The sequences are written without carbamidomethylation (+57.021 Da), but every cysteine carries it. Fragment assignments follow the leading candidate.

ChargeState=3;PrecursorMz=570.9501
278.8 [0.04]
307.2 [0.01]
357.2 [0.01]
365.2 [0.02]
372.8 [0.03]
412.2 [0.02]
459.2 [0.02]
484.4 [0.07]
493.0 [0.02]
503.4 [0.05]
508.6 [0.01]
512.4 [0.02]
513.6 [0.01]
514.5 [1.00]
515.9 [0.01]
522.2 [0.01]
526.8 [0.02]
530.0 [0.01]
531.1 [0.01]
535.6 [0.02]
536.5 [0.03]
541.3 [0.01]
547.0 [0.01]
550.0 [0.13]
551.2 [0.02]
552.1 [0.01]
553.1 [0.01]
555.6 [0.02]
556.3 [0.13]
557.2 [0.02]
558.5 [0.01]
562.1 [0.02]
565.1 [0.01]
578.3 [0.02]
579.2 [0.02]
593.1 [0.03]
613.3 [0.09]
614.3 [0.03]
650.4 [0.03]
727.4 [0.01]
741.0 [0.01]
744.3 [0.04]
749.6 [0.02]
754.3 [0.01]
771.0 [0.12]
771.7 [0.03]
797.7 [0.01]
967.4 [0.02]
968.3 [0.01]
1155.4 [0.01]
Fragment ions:
y5	556.3
y5++	278.8
y6	613.3
y7	744.3
y7++	372.8
y12++	593.1
y13++	650.4
y16++	771.0
y16+++	514.5
b11++	484.4
b12++	550.0
y5 13C	557.2
y6 13C	614.3
Interpretation: GLP[Oxidation]GADGRAGVMGPP[Oxidation]GNR 35%
Measured neutral mass: 1709.828 Da

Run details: The sample under study is from Mus musculus. Male mice were fed a heavy-lysine SILAC diet for 3-week pulses at different ages (weaning to 7 weeks, with or without a 3-week light chase; 12–15 weeks; 42–45 weeks). The study measured new protein incorporation into cartilage, bone, skin and plasma to follow proteome turnover during skeletal growth and ageing. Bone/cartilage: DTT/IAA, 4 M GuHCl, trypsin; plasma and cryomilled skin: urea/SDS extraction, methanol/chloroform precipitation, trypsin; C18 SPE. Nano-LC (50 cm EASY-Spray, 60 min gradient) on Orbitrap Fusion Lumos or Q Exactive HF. Conditions of this sample: treatment: pulsed SILAC heavy lysine diet. Enzyme used for proteolysis: trypsin. The peptide ions were fragmented by CID. Fragment tolerance: 0.5 m/z.